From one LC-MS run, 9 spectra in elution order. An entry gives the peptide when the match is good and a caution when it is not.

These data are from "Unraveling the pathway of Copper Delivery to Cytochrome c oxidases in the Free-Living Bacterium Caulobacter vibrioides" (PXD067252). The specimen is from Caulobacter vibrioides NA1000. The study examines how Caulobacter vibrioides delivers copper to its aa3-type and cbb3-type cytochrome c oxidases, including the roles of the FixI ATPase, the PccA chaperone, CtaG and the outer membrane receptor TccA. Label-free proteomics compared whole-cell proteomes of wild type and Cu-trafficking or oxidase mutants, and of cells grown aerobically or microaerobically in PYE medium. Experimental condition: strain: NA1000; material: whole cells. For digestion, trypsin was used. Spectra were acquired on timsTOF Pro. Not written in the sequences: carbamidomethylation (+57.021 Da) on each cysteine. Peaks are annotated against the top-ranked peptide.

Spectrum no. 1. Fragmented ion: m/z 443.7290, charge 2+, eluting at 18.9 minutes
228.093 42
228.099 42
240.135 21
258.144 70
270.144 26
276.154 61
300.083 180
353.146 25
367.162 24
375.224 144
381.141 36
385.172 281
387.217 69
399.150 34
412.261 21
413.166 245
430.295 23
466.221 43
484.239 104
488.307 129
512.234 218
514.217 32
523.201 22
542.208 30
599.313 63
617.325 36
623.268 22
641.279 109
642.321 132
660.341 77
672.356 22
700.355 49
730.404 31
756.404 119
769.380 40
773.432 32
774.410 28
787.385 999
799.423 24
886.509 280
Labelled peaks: y7 at 787.385; internal DS[Dehydrated]DI at 413.166; b5 at 512.234; internal DS[Dehydrated]D at 300.083; y3 at 375.224; y4 at 488.307; a5 at 484.239; y2-H2O at 258.144; y2 at 276.154; y7-H2O at 769.380; b4-H2O at 381.141; b4 at 399.150; y6 at 672.356
Possible sequences:
1) VDS[Dehydrated]DIVEK (0.40)
2) VDSD[Dehydrated]IVEK (0.30)
3) VD[Dehydrated]SDIVEK (0.15)
Too few site-determining ions to place the modification firmly.
From protein: Small ribosomal subunit protein uS5 (rpsE, B8H4F1); Species: Caulobacter vibrioides

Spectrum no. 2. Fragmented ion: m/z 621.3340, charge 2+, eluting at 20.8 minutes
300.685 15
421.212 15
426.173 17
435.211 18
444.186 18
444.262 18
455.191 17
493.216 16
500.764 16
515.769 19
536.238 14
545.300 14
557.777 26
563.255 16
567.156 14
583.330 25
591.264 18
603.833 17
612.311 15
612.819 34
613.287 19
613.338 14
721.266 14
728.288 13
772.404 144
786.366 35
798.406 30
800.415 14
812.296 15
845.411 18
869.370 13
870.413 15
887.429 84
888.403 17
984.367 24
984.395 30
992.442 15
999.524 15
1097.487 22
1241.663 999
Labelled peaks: p at 1241.663; y7 at 772.404; y8 at 887.429; p-NH3++ at 612.819; b7 at 798.406; y5-NH3 at 583.330; y8-H2O++ at 435.211; y4 at 444.262; internal N[Deamidated]GDR at 444.186; y9++ at 500.764; y5++ at 300.685; y8-NH3 at 870.413
Possible sequences:
1) LQLN[Deamidated]GDRPTAR (0.99)
Elemental formula: C51H88N18O18; Calculated monoisotopic mass: 1240.6524 Da; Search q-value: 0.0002; From protein: TonB-dependent receptor (CCNA_00138, A0A0H3C625); Species: Caulobacter vibrioides

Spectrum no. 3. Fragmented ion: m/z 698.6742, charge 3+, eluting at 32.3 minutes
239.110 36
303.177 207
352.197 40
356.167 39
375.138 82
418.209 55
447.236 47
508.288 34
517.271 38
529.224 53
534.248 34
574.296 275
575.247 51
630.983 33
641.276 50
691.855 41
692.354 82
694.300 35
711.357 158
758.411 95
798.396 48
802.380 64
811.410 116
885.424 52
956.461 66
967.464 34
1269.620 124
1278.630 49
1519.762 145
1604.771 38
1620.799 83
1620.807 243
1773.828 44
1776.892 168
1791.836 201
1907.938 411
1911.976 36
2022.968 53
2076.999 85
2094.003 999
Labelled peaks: p at 2094.003; y18 at 1907.938; y5 at 574.296; y15 at 1620.807; y2 at 303.177; b18 at 1791.836; y17 at 1776.892; y6 at 711.357; y14 at 1519.762; y12 at 1269.620; b4 at 375.138; y9 at 956.461; y15-NH3++ at 802.380; y3 at 418.209; y19 at 2022.968; y8 at 885.424; b6 at 575.247; b13-H2O at 1278.630; y7 at 798.396; b18-H2O at 1773.828; y13++ at 691.855; internal THL at 352.197; y4 at 517.271; b7-H2O at 694.300; y10-H2O++ at 534.248
Possible sequences:
1) ADMGVTHLALEASSHGVDQR (0.99)
Elemental formula: C86H140N28O31S; Calculated monoisotopic mass: 2092.9960 Da; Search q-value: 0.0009; From protein: UDP-N-acetylmuramoyl-L-alanyl-D-glutamate--2,6-diaminopimelate ligase (murE, Q9A595); Species: Caulobacter vibrioides

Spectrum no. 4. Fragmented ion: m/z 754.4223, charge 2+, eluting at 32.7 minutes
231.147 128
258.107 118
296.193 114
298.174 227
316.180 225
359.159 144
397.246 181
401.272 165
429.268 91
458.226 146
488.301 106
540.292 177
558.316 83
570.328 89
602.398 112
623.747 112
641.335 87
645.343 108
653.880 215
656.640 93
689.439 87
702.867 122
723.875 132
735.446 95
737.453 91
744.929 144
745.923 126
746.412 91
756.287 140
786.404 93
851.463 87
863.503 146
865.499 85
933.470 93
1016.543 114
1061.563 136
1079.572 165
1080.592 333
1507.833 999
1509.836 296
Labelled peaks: p at 1507.833; b3-H2O at 298.174; y9++ at 540.292; y9 at 1079.572; internal LSEQ at 458.226; y7 at 863.503; y9-H2O at 1061.563; p-NH3++ at 745.923; b9 at 1016.543; b6 at 645.343; y6 at 735.446; b4 at 429.268
Possible sequences:
1) TTLLSEQN[Deamidated]KVVFK (0.65)
2) something unlisted (0.35)

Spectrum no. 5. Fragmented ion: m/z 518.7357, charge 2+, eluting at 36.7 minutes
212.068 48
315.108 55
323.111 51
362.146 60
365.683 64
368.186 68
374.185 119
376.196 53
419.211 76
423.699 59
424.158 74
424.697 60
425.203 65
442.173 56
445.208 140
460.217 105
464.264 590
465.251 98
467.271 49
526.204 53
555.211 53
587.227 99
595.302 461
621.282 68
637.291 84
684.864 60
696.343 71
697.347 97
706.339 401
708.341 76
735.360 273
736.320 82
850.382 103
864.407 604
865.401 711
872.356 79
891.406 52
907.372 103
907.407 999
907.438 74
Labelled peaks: y7-NH3 at 865.401; y7-H2O at 864.407; y4 at 464.264; y5 at 595.302; b4-H2O at 424.158; y6 at 696.343; b4 at 442.173; y3-NH3 at 376.196; b5-H2O at 555.211; b3-H2O at 323.111
Possible sequences:
1) GD[Dehydrated]WTMAAFR (0.25)
2) GDWT[Dehydrated]MAAFR (0.10)
3) something unlisted (0.65)
Too few site-determining ions to place the modification firmly.

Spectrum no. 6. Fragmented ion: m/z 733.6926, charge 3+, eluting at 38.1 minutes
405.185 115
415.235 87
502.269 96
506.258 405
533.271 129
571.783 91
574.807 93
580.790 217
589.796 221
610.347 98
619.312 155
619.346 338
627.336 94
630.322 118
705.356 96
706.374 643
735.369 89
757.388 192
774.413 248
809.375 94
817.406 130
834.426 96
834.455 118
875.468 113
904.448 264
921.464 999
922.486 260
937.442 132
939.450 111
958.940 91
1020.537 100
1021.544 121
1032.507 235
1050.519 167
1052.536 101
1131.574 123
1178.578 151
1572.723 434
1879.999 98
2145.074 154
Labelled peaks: y9 at 921.464; y9-NH3 at 904.448; y10-H2O at 1032.507; y11++ at 589.796; y11-H2O++ at 580.790; y10 at 1050.519; y11 at 1178.578; b7 at 817.406; b18-H2O++ at 939.450
Possible sequences:
1) N[Deamidated]KSGSWRFGQEGVASVGFER (0.45)
2) something unlisted (0.55)

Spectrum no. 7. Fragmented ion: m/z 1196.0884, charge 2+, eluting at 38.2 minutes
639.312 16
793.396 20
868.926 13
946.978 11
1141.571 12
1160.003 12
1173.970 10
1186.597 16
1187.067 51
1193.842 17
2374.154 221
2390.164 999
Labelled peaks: p at 2390.164; p-NH3++ at 1187.067; b8 at 793.396; b7-NH3 at 639.312; p-H2O++ at 1186.597
Possible sequences:
1) QTGAQAVHPGFGFLSENAGFAQR selected as M+1 (0.55)
2) something unlisted (0.45)

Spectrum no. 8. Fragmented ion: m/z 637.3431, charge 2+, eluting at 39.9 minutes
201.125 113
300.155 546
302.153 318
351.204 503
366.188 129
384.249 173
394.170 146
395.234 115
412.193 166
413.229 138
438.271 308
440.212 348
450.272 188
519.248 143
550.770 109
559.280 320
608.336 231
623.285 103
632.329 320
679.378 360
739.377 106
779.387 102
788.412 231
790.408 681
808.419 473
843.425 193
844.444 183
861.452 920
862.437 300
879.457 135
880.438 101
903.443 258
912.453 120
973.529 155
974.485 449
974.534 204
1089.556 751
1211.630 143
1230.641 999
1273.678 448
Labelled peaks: none
Possible sequences: none found

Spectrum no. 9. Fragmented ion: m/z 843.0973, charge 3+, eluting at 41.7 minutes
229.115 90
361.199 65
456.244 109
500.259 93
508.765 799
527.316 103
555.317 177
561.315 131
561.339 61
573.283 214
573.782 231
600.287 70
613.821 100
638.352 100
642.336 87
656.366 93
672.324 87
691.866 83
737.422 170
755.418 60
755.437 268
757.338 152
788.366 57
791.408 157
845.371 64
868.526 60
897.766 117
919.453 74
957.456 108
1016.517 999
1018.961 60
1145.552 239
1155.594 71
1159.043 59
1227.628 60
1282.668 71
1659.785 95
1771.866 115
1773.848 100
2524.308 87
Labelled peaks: y8 at 1016.517; y8++ at 508.765; b8 at 755.437; y9 at 1145.552; y9++ isotope at 573.782; y9++ at 573.283; b6 at 555.317; b8-H2O at 737.422; y6 at 791.408; y4 at 561.315; b5 at 456.244; b7-H2O at 638.352; y10-H2O++ at 613.821; y15 at 1659.785; b7 at 656.366; y7 at 919.453; b12 at 1155.594; y2 at 361.199; b9 at 868.526
Possible sequences:
1) VLDGAVTVLDGN[Deamidated]AGVEPQTETVWR (0.95)
Elemental formula: C110H175N29O39; Calculated monoisotopic mass: 2526.2602 Da; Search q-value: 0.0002; From protein: Elongation factor G (fusA, B8H414); Species: Caulobacter vibrioides